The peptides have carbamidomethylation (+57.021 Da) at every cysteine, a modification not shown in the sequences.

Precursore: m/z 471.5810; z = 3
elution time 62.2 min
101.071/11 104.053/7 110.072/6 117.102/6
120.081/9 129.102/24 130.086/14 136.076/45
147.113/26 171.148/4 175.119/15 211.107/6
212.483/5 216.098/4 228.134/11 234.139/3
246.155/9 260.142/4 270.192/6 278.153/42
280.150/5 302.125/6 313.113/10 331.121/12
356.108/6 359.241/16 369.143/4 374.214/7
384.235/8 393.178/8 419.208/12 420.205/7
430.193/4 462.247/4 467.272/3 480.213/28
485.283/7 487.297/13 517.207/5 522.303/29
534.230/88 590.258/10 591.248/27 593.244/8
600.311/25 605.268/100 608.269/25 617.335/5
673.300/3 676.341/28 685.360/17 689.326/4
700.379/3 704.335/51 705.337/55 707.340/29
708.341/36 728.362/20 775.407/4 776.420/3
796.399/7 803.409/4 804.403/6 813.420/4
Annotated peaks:
- 175.119: y1
- 246.155: y2
- 359.241: y3
- 522.303: y4
- 685.360: y5
- 813.420: y6
- 270.192: b2
- 384.235: b3
- 485.283: b4
- 600.311: b5
- 728.362: b6
- 796.399: y6-NH3
- 467.272: b4-H2O
- 234.139: b4-H2O 2+
- 101.071: imm(Q)
- 136.076: imm(Y)
What it could be:
1. RINTDQYYLAR	confident, 99%
Chemical formula: C62H97N19O19; Calculated mass: 1411.7208 Da; Mass error: +0.3 ppm; Intensity explained: 22%; Protein's organism: Mus musculus; Residues the ladder does not order: R1-I2
Looks chimeric with: RFDDAVVQSDMK, 3+, precursor 470.89. Ions: y1 147.113, y2 278.153, y3 393.178, y4 480.213, b4 534.230, b5 605.268, y5 608.269, b6 704.335, y6 707.340, b7 803.409

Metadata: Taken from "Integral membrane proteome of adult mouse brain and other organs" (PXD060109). The sample was prepared from Mus musculus. The sample: genotype: wild type; material: intestine; extract: integral membrane fraction (carbonate-extracted); time: adult. The digestion used trypsin.